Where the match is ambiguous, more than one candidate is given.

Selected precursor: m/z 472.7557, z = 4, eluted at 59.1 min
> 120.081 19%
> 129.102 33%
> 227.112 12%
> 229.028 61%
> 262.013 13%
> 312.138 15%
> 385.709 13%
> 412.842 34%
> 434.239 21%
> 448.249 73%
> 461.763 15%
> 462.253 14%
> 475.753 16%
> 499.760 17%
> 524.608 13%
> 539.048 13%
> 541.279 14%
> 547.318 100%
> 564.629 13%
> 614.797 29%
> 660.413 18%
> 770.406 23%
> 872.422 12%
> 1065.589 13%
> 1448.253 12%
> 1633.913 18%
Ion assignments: y4 448.249, y5 547.318, y6 660.413, b6 770.406, b6 2+ 385.709, b7 2+ 434.239, b8 2+ 499.760, b10 2+ 614.797, b9-H2O 2+ 541.279
Ranking:
1. KERLDQPMTEIVSRVS	probable, 90%
Mods: none
Chemical formula: C79H138N24O27S
Monoisotopic mass: 1886.9884 Da
Share of listed intensity explained: 48%
From protein: Ubiquitin-like modifier-activating enzyme 1 (UBA1, P22314)
Protein positions: 1008-1023
Neutral mass: 1886.994 Da

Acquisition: Organism(s): Homo sapiens. Sample conditions: material: frontal cortex; clinical group: Alzheimer's disease. Digested with Lys-N. Instrument: Orbitrap Eclipse, HCD.